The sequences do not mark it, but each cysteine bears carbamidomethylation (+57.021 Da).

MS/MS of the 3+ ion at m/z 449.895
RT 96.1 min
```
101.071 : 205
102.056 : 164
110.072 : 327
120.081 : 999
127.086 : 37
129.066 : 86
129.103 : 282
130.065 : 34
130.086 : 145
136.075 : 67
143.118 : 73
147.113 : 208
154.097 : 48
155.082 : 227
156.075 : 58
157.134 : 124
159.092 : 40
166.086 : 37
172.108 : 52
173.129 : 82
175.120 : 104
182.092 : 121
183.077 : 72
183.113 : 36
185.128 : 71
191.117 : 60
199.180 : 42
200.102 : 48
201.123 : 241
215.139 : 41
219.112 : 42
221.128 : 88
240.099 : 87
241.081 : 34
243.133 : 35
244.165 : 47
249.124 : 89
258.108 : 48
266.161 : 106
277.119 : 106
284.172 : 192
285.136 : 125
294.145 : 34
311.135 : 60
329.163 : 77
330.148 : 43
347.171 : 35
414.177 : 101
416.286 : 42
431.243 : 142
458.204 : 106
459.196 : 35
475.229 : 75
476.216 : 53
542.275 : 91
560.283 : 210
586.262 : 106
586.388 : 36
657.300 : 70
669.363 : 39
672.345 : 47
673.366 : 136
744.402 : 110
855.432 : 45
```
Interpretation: QAFEQALEFHK (confidence 0.99)
Mods: none
Monoisotopic mass: 1346.6619 Da
Matched intensity: 74%
Protein: AT-rich interactive domain-containing protein 4B (ARID4B, Q4LE39)
Residues: 247-257
Order not shown by the fragments: Q1-A2
What each peak is: 101.071: a1, 102.056: immonium E, 110.072: immonium H, 120.081: immonium F, 129.103: y1-H2O, 130.086: y1-NH3, 147.113: y1, 157.134: AL-CO internal, 172.108: a2, 182.092: b2-H2O, 183.077: b2-NH3, 185.128: AL internal, 191.117: AF-CO internal, 200.102: b2, 215.139: LE-CO internal, 219.112: AF internal, 240.099: EQ-H2O internal, 243.133: LE internal, 249.124: FE-CO internal, 258.108: EQ internal, 266.161: y2-H2O, 277.119: FE internal, 284.172: y2, 285.136: FH internal, 329.163: b3-H2O, 330.148: b3-NH3, 347.171: b3, 414.177: EFH internal, 431.243: y3, 458.204: b4-H2O, 476.216: b4, 542.275: y4-H2O, 560.283: y4, 586.262: b5-H2O, 657.300: b6-H2O, 673.366: y5, 744.402: y6, 855.432: y7-NH3

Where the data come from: This sample is of Homo sapiens origin. Sample details: material: cell line; strain: JHOS4. Proteins were digested with trypsin. The spectra were recorded with HCD fragmentation.